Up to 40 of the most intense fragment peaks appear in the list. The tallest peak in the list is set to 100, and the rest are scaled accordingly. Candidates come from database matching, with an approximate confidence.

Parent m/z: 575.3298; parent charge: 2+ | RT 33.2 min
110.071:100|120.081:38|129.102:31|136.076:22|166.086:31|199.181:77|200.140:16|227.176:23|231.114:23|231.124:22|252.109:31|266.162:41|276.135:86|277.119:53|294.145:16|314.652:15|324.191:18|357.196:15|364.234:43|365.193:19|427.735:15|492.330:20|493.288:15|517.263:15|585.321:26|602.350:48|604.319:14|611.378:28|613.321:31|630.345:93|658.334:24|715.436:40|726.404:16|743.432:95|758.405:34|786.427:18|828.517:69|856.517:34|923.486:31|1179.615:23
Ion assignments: {"110.071": "imm H", "743.432": "b6", "276.135": "y2-H2O", "199.181": "a2", "828.517": "a7", "277.119": "y2-NH3", "364.234": "b3", "266.162": "int. HK", "715.436": "a6", "120.081": "imm F", "856.517": "b7", "252.109": "int. HN", "923.486": "y7", "166.086": "y1", "611.378": "b5-H2O", "658.334": "y5", "227.176": "b2", "492.330": "b4", "365.193": "int. HNI", "786.427": "y6", "726.404": "b6-NH3", "294.145": "y2", "493.288": "int. KHNI", "517.263": "int. HKHN"}
Likeliest peptide: ILHKHNIQF
Probability: 99%
Could also be: none
Monoisotopic mass: 1148.6455 Da; Error: -0.4 ppm; Bond coverage: 6 of 8; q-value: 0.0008; Measured neutral mass: 1148.645 Da; Residues the ladder does not order: H5-N6

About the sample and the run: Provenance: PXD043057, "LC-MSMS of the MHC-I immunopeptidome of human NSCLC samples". Sample: Homo sapiens. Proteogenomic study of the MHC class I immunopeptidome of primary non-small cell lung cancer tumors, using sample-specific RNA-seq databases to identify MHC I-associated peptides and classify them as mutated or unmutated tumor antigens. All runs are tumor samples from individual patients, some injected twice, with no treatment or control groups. Recorded for this sample: material: lung tumor tissue; clinical group: non-small cell lung carcinoma; extract: MHC class I immunoprecipitation (W6/32), eluted peptides. Protease treatment was omitted before the peptides were measured. Instrument for these spectra: orbitrap.